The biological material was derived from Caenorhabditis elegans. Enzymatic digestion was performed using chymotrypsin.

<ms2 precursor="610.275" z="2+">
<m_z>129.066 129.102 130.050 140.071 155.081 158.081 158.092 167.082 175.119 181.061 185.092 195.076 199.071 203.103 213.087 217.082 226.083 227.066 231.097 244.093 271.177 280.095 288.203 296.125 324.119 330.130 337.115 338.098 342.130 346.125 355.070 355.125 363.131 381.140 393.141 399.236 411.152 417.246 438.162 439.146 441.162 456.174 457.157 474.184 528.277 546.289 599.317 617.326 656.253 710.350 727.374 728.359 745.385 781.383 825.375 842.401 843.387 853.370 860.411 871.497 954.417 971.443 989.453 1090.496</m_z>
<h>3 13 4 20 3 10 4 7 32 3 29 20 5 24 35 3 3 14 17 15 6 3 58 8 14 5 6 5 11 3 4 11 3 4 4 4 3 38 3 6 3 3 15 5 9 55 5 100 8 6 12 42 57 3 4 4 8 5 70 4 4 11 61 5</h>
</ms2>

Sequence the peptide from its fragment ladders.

The 2+ precursor ion, m/z 610.275, has neutral mass 1218.535 Da.

y-ion series, C-terminus onward, starting at 19.018 (water plus a proton):
y1 175.119: +156.101 = R
y2 288.203: +113.084 = L/I
y3 417.246: +129.043 = E
y4 546.289: +129.043 = E
y5 617.326: +71.037 = A
y6 745.385: +128.059 = Q
y7 860.411: +115.026 = D
y8 989.453: +129.042 = E
y9 1090.496: +101.043 = T
Step from the last y ion to MH+: 129.05 = E

Matched to ETEDQAEEIR, 1218.536 Da calc. Note that the steps do not separate L from I.

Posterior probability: 99%
Annotated peaks: y(1)-NH3 at 158.092; y(1) at 175.119; a(2) at 203.103; b(2)-H2O at 213.087; b(2) at 231.097; int(DQ) at 244.093; y(2)-NH3 at 271.177; y(2) at 288.203; int(AEE) at 330.130; b(3)-H2O at 342.130; int(TED) at 346.125; y(3)-H2O at 399.236; y(3) at 417.246; b(4)-H2O at 457.157; int(TEDQ) at 474.184; y(4)-H2O at 528.277; y(4) at 546.289; y(5)-H2O at 599.317; y(5) at 617.326; b(6)-H2O at 656.253; y(6)-H2O at 727.374; y(6)-NH3 at 728.359; y(6) at 745.385; y(7)-H2O at 842.401; y(7)-NH3 at 843.387; y(7) at 860.411; y(8)-H2O at 971.443; y(8) at 989.453; y(9) at 1090.496